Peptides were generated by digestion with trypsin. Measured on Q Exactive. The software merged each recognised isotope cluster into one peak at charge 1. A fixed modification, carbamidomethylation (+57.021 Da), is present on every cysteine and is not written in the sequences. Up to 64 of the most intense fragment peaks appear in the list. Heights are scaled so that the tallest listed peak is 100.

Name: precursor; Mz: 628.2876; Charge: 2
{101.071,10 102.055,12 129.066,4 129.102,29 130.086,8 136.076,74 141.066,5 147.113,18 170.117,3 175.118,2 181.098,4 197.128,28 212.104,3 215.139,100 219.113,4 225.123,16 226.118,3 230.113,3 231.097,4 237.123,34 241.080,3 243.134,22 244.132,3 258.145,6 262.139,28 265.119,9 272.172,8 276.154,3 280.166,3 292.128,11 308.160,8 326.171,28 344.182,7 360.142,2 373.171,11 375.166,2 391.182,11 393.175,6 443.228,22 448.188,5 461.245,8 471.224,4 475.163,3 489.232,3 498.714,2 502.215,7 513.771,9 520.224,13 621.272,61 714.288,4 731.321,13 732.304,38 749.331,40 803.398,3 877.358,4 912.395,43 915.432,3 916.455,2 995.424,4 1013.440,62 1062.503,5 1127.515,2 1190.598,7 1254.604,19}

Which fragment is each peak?
147.113: y1+
262.139: y2+
391.182: y3+
520.224: y4+
621.272: y5+
749.331: y6+
375.166: y6++
912.395: y7+
1013.440: y8+
243.134: b2+
344.182: b3+
129.102: y1-H2O+
130.086: y1-NH3+
244.132: y2-H2O+
373.171: y3-H2O+
502.215: y4-H2O+
731.321: y6-H2O+
732.304: y6-NH3+
448.188: y7-NH3++
995.424: y8-H2O+
498.714: y8-NH3++
225.123: b2-H2O+
326.171: b3-H2O+
489.232: b4-H2O+
102.055: a1+
215.139: a2+
212.104: internal QT-H2O
230.113: internal QT
231.097: internal TE
237.123: internal TY-CO
265.119: internal TY
292.128: internal YQ
360.142: internal TEE
393.175: internal TYQ
475.163: internal TEED
101.071: Q immonium
136.076: Y immonium

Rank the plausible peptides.
ELTYQTEEDK
Match confidence: 99%